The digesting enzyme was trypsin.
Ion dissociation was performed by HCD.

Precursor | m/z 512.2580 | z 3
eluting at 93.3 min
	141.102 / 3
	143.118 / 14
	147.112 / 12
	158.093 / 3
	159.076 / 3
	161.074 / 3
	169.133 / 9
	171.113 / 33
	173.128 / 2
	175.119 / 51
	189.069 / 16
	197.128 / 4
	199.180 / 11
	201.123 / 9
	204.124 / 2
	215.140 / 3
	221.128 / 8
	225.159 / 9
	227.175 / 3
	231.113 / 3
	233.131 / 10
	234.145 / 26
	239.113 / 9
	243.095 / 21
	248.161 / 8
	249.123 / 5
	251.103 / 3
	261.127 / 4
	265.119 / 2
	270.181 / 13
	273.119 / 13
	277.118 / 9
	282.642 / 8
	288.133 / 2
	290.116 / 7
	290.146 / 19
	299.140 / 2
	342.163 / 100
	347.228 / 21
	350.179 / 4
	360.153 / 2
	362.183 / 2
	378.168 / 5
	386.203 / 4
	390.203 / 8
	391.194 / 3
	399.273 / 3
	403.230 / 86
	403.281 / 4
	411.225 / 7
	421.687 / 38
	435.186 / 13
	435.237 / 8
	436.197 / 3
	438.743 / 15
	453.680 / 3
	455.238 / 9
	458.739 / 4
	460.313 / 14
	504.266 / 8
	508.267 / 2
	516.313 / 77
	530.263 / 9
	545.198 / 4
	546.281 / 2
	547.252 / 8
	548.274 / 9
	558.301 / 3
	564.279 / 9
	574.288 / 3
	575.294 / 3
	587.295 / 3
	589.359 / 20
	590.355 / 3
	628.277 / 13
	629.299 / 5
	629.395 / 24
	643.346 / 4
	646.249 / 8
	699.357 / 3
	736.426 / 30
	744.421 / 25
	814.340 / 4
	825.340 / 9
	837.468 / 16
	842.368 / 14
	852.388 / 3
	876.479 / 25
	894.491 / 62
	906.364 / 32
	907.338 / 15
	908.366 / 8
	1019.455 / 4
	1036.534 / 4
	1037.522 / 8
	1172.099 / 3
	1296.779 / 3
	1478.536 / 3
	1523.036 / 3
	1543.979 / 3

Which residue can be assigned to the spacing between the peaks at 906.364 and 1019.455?
The spacing comes out at 113.091. That corresponds to leucine or isoleucine (L/I), residue mass 113.084.

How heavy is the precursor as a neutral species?
1533.752 Da, obtained as 3 × (m/z − 1.00728).

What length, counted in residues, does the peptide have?
It contains 12 residues.

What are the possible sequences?
M(+15.99)LTHEYDLLIDR (0.99)

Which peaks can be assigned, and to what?
y(1)-NH3 = 158.093; y(1) = 175.119; b(2)-CH4SO = 197.128; a(2) = 233.131; b(2) = 261.127; y(2)-NH3 = 273.119; y(2) = 290.146; y(3)-NH3 = 386.203; y(3) = 403.230; b(4)-CH4SO = 435.237; b(7)^2+ = 453.680; y(4) = 516.313; internal HEYD = 545.198; b(5)-CH4SO = 564.279; y(9)^2+ = 587.295; b(5) = 628.277; y(10)-NH3^2+ = 629.299; y(5) = 629.395; y(6) = 744.421; b(7)-CH4SO = 842.368; b(7) = 906.364; b(8) = 1019.455; y(8) = 1036.534

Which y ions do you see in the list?
y1, y2, y3, y4, y5, y6, y8 and y9.

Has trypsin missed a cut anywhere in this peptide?
Missed cleavages: none.